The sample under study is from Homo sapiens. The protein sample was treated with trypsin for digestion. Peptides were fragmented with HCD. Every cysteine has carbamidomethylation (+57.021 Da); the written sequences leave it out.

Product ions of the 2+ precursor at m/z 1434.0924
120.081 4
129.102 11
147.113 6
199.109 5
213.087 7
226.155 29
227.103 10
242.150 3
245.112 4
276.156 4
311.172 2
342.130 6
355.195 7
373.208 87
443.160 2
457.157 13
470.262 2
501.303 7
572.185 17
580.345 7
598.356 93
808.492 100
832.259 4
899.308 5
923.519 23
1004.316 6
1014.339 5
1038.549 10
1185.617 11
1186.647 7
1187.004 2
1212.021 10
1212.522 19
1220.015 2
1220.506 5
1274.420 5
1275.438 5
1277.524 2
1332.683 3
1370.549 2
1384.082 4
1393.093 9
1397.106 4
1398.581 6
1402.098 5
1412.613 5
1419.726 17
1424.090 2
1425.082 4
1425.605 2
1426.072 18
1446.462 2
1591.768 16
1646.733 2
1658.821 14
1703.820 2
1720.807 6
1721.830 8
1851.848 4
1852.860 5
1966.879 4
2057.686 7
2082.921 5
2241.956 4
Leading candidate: [+43.0058]-AGLCPDEDDMEGDSFFDDPIPKPEK
Probability: 90%
Modifications: carbamylation on the N-terminus | Theoretical neutral mass: 2866.1950 Da | Precursor mass error: -8.6 ppm | Protein's organism: Homo sapiens | Neutral mass: 2866.170 Da
Labelled peaks: y7 808.492 | y5 598.356 | y3 373.208 | internal PK 226.155 | y8 923.519 | y21++ M+1 1212.522 | internal PDEDD 572.185 | y12 1419.726 | y14 1591.768 | internal PDED 457.157 | y1-H2O 129.102 | y10 1185.617 | y21++ 1212.021 | internal PE 227.103 | y9 1038.549 | y3-H2O 355.195 | internal PD 213.087 | y4 501.303 | y5-H2O 580.345 | internal PDE 342.130 | y15 1720.807 | y1 147.113 | y16 M+1 1852.860 | internal PE-CO 199.109 | immonium F 120.081 | y16 1851.848 | y17 1966.879 | y2 276.156 | y11 1332.683